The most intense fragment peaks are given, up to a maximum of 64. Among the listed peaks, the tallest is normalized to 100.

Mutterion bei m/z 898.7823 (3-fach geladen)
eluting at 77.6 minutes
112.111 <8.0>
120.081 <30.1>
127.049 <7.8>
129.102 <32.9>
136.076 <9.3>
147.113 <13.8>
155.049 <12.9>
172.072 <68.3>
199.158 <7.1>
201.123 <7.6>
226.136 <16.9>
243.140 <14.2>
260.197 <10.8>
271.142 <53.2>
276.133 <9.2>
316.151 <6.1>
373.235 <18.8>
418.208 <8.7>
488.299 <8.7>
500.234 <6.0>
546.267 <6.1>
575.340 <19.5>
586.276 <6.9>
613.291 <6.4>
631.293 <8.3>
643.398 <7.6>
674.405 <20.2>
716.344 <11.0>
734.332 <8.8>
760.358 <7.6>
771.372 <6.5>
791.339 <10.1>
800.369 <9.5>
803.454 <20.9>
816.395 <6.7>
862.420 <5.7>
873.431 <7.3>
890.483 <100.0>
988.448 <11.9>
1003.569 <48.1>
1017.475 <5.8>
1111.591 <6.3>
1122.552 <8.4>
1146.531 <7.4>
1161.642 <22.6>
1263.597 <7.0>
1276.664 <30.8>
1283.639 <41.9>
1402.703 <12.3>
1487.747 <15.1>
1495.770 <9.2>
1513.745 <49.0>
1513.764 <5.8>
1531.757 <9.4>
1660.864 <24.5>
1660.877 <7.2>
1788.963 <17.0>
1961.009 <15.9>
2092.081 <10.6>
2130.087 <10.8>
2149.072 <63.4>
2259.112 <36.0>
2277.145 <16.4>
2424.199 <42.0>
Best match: GNVFQGMGDKPSSIDSAISEVSDLLK (0.99)
Modifications: none
Elemental formula: C115H188N30O42S
Mass error: +1.2 ppm
Residues whose order the peaks leave open: G1-N2, G6-M7, G8-D9, P11-I14, S16-A17, S22-L24
Matched peaks:
m/z 890.483: y8
m/z 172.072: b2
m/z 2149.072: y21
m/z 271.142: b3
m/z 1003.569: y9
m/z 2424.199: y23
m/z 2259.112: y22-H2O
m/z 129.102: y1-H2O
m/z 1276.664: y12
m/z 120.081: imm(F)
m/z 1660.864: y16
m/z 1161.642: y11
m/z 803.454: y7
m/z 674.405: y6
m/z 575.340: y5
m/z 1788.963: y17
m/z 2277.145: y22
m/z 1961.009: y19
m/z 147.113: y1
m/z 260.197: y2
m/z 276.133: internal FQ
m/z 734.332: b7
m/z 418.208: b4
m/z 201.123: internal SI
m/z 316.151: internal SID
m/z 546.267: b5
m/z 500.234: internal PSSID

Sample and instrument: Protein cleavage by trypsin.